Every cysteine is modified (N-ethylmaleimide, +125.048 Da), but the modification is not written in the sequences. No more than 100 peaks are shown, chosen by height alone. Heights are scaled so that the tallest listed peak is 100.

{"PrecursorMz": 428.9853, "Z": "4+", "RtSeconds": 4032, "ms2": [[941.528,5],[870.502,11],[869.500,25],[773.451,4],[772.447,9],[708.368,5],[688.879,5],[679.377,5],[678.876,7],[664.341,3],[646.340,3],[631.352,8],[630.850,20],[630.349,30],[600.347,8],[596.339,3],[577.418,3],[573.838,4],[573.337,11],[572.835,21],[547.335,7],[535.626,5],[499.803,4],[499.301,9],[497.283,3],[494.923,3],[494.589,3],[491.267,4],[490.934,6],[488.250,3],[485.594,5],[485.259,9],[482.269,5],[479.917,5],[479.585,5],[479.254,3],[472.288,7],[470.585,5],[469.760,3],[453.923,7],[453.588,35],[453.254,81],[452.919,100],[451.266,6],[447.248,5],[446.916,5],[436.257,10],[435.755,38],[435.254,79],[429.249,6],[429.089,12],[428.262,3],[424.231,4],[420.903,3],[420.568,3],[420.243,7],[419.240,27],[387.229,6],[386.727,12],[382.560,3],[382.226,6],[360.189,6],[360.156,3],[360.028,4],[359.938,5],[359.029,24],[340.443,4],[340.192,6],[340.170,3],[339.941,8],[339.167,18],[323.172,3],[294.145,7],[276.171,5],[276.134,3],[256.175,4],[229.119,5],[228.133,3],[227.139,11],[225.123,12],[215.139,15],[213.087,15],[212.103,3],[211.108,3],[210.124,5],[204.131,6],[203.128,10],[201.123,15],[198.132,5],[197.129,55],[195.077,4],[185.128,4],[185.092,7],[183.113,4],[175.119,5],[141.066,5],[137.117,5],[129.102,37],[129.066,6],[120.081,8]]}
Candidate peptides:
- ELNPDFKPPQKPFR (prob. 99%)
Formula: C80H121N21O21
Calculated mass: 1711.9046 Da
Precursor mass error: +4.4 ppm
Explained intensity: 67%
Bond coverage: 10 of 13
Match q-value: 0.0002
Precursor neutral mass: 1711.912 Da
Peak identities: {"452.919": "y(11)^3", "453.254": "y(11)^3 isotope", "435.254": "y(7)^2", "435.755": "y(7)^2 isotope", "453.588": "y(11)^3 2nd isotope", "630.349": "y(10)^2", "419.240": "y(3)", "869.500": "y(7)", "572.835": "y(9)^2", "630.850": "y(10)^2 isotope", "339.167": "b(3)-H2O", "215.139": "a(2)", "213.087": "int PD", "225.123": "b(2)-H2O", "386.727": "y(6)^2", "573.337": "y(9)^2 isotope", "870.502": "y(7) isotope", "436.257": "y(7)^2 2nd isotope", "499.301": "y(8)^2", "772.447": "y(6)", "631.352": "y(10)^2 2nd isotope", "339.941": "y(11)^4", "120.081": "immonium F", "547.335": "y(4)", "185.092": "int PD-CO", "420.243": "y(3) isotope", "678.876": "y(11)^2", "453.923": "y(11)^3 3rd isotope", "387.229": "y(6)^2 isotope", "340.192": "y(11)^4 isotope", "451.266": "int KPPQ", "382.226": "y(9)^3", "490.934": "y(12)^3", "175.119": "y(1)", "276.171": "int FK", "210.124": "y(3)^2", "679.377": "y(11)^2 isotope", "499.803": "y(8)^2 isotope", "491.267": "y(12)^3 isotope", "573.838": "y(9)^2 2nd isotope", "773.451": "y(6) isotope", "340.443": "y(11)^4 2nd isotope", "360.156": "int PDF", "323.172": "int PPQ", "228.133": "int LN", "488.250": "int PDFK", "340.170": "b(3)-H2O isotope", "212.103": "int NP", "420.903": "y(10)^3 isotope", "420.568": "y(10)^3", "382.560": "y(9)^3 isotope"}

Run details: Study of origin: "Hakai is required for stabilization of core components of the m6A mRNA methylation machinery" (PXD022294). The sample originates from Drosophila melanogaster. Conditions of this sample: strain: S2R+; material: cells; silac mix: Hakai knockdown (heavy) vs lacZ control knockdown (light), forward. Cleaved with trypsin. The instrument in this experiment was Q Exactive Plus; ions were fragmented by HCD.